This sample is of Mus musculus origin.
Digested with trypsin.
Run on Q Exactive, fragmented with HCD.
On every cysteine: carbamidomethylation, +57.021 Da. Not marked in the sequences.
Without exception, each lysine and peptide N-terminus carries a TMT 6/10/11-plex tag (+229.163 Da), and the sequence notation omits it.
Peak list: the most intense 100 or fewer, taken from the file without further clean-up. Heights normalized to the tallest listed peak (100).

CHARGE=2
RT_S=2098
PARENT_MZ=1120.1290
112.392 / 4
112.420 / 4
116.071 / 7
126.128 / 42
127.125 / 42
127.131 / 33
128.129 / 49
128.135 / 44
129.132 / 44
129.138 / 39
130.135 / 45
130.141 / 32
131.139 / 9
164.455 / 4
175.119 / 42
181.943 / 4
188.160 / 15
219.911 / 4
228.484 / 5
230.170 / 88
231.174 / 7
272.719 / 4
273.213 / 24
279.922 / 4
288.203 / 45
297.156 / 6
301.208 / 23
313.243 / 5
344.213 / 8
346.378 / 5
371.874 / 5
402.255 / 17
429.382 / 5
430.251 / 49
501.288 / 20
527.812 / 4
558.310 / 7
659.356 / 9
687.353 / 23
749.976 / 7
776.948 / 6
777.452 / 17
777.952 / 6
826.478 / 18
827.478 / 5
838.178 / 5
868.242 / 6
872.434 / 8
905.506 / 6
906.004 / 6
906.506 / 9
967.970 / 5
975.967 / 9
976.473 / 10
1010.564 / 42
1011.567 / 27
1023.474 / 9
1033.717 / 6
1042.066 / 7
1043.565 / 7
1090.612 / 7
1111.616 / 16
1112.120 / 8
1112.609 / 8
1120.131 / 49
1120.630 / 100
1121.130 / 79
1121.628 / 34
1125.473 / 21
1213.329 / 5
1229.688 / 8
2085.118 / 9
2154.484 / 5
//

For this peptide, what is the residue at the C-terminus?
R, that is, arginine.

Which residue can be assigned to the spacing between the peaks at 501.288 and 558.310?
A residue mass of 57.021, that of glycine (G), matches the observed gap of 57.022.

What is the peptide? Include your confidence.
AEAGEGQKPSPAQLELR
Match confidence: confident, 99%

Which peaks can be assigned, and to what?
126.128: reporter ion
127.125: reporter ion
127.131: reporter ion
128.129: reporter ion
128.135: reporter ion
129.132: reporter ion
129.138: reporter ion
130.135: reporter ion
130.141: reporter ion
131.139: reporter ion
175.119: y1
230.170: tag ion
231.174: tag ion+i
273.213: a1
288.203: y2
297.156: internal PAQ
301.208: b1
402.255: a2
430.251: b2
501.288: b3
558.310: b4
659.356: a5
687.353: b5
776.948: y12^2
826.478: y7
827.478: y7+i
872.434: b7
905.506: y15^2
906.004: y15^2+i
906.506: y15^2+2i
1010.564: y9
1011.567: y9+i
1111.616: precursor-NH3^2
1112.120: precursor-NH3^2+i
1120.131: precursor^2
1120.630: precursor^2+i
1121.130: precursor^2+2i
1121.628: precursor^2+3i
1229.688: b8